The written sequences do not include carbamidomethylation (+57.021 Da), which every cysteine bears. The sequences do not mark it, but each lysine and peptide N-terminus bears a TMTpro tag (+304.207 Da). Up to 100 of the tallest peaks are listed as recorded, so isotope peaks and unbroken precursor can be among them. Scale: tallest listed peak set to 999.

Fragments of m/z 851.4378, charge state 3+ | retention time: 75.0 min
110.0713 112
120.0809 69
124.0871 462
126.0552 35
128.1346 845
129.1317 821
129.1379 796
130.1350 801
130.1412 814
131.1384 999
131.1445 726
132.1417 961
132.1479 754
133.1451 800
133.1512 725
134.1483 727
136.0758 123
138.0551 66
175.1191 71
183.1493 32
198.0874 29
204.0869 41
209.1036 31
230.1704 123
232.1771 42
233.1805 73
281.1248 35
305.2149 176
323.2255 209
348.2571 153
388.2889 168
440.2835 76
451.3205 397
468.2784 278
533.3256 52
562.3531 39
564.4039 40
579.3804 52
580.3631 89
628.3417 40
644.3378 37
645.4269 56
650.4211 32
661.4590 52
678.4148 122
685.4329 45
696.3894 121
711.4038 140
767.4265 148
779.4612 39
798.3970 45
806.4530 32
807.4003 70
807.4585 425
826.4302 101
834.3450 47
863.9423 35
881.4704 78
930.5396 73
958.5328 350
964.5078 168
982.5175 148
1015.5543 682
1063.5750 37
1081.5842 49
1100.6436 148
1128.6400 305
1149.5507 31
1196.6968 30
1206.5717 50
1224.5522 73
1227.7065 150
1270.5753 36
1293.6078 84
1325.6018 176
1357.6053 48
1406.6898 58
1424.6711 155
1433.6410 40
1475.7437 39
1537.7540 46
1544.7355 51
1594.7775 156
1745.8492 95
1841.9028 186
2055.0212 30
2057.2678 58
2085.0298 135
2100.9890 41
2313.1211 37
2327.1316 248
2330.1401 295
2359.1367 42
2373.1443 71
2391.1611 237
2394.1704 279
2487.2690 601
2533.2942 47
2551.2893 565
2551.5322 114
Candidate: YPIEHGIITN[Ammonia-loss]WDDMEK
Estimated confidence: 70%
Other contenders: none in contention
Peaks accounted for:
451.3205  y(1)
580.3631  y(2)
711.4038  y(3)
826.4302  y(4)
1224.5522  y(7)
1325.6018  y(8)
1745.8492  y(12)
2085.0298  y(15)
468.2784  b(1)
678.4148  b(3)
807.4585  b(4)
1227.7065  b(8)
863.9423  b(12) 2+
1841.9028  b(13)
562.3531  y(2)-H2O
440.2835  a(1)
650.4211  a(3)
779.4612  a(4)
110.0713  H immonium
136.0758  Y immonium
305.2149  tag ion
128.1346  reporter ion
129.1317  reporter ion
129.1379  reporter ion
130.1350  reporter ion
130.1412  reporter ion
131.1384  reporter ion
131.1445  reporter ion
132.1417  reporter ion
132.1479  reporter ion
133.1451  reporter ion
133.1512  reporter ion
134.1483  reporter ion

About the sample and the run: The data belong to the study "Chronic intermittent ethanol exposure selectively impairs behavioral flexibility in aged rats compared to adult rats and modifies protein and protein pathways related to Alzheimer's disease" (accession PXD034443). Organism(s): Rattus norvegicus. The sample: material: hippocampus; time: aged (70 weeks old at start); tmt mix: ethanol gavage and water gavage rats; fraction: 1. The peptides result from digestion with trypsin. Measurements were performed with Q Exactive HF as the instrument.